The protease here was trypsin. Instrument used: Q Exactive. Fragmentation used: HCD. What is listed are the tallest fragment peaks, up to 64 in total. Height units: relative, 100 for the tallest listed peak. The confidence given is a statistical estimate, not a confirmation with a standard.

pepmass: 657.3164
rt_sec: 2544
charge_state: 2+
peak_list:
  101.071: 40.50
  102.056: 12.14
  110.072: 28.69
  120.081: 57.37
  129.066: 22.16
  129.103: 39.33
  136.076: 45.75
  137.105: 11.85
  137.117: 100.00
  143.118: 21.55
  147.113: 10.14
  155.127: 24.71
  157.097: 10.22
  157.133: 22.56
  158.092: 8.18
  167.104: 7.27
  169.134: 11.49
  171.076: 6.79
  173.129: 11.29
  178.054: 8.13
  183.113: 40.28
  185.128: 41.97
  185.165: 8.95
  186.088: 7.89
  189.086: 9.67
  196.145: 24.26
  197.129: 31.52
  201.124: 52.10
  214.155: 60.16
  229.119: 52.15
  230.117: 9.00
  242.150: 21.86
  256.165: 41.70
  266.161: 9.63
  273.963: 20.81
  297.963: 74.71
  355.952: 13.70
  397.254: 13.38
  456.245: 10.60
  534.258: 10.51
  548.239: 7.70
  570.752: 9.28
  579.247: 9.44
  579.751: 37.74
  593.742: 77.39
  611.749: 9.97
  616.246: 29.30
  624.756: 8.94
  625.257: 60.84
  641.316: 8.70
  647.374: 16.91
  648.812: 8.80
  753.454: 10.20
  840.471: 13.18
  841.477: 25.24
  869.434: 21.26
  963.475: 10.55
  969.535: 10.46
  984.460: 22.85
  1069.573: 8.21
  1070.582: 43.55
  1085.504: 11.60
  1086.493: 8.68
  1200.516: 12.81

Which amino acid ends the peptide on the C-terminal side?
Lysine, i.e. K.

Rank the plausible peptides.
LDTDDLDEIEK[Label:13C(6)15N(2)]
ID confidence: 99%

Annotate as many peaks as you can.
y1 = 155.13; y3 = 397.25; y5 = 641.32; y7 = 869.43; y8 = 984.46; y9 = 1085.50; y10 = 1200.52; b2 = 229.12; y1-H2O = 137.12; y2-H2O = 266.16; y9-H2O++ = 534.26; a2 = 201.12; imm E = 102.06

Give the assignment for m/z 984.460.
The signal at m/z 984.460 is annotated y8: the last 8 residues (DDLDEIEK), charge 1+.

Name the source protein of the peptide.
ATP-dependent RNA helicase DDX19A (DDX19A, Q9NUU7, Homo sapiens), residues 465 to 475 (other genes whose proteins hold it: 1).

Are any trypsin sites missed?
None present.

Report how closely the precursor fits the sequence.
+4.3 ppm, based on a calculated m/z of 657.3136.